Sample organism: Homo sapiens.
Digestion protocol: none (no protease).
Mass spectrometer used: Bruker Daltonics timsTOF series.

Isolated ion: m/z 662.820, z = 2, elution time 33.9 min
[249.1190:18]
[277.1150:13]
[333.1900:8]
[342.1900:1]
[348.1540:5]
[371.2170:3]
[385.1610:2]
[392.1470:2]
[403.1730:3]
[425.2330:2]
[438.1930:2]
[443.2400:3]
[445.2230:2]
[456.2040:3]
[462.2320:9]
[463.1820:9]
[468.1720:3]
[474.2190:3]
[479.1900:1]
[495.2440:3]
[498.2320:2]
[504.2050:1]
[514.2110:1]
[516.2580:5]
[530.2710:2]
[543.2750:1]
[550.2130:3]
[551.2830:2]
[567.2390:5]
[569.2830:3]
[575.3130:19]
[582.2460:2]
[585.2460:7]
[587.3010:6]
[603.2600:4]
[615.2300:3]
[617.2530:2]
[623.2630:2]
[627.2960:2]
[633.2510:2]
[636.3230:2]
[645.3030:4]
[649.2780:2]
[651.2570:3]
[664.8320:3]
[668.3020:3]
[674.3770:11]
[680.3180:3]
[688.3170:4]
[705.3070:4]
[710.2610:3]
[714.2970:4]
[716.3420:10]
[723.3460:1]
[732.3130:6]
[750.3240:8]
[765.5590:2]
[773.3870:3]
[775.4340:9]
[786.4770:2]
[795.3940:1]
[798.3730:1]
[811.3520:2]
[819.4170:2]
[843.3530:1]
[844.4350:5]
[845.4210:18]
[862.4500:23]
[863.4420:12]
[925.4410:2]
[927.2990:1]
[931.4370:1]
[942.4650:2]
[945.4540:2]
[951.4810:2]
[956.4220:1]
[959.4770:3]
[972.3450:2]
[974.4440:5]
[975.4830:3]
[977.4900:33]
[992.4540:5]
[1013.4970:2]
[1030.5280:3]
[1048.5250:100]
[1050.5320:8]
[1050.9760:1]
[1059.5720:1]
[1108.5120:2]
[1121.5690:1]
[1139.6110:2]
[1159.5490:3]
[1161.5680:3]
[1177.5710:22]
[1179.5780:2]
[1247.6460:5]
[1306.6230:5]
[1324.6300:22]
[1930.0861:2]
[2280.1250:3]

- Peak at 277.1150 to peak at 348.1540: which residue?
  The gap equals 71.0390 and corresponds to alanine (A), which has a residue mass of 71.0371.

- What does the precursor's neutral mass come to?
  The m/z less the proton mass (1.00728), all multiplied by 2, is 1323.625 Da.

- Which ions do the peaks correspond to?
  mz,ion
249.12,a2
277.12,b2
333.19,y2
348.15,b3
462.23,y3
463.18,b4
516.26,y9-NH3++
550.21,b5
575.31,y4
623.26,a6
633.25,b6-H2O
651.26,b6
674.38,y5
732.31,b7-H2O
750.32,b7
775.43,y6
844.44,y7-H2O
862.45,y7
863.44,y7 isotope
959.48,y8-H2O
974.44,b9-H2O
977.49,y8
992.45,b9
1030.53,y9-H2O
1048.53,y9
1159.55,y10-H2O
1177.57,y10
1324.63,parent

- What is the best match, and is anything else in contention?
  FEADSTVIEKW
Conf.: secure, 99%

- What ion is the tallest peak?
  m/z 1048.5250 is identified as y9, representing the last 9 residues (ADSTVIEKW), charge 1+.

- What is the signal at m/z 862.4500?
  The peak at m/z 862.4500 is y7: the last 7 residues (STVIEKW), charge 1+.

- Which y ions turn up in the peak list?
  y2, y3, y4, y5, y6, y7, y8, y9 and y10.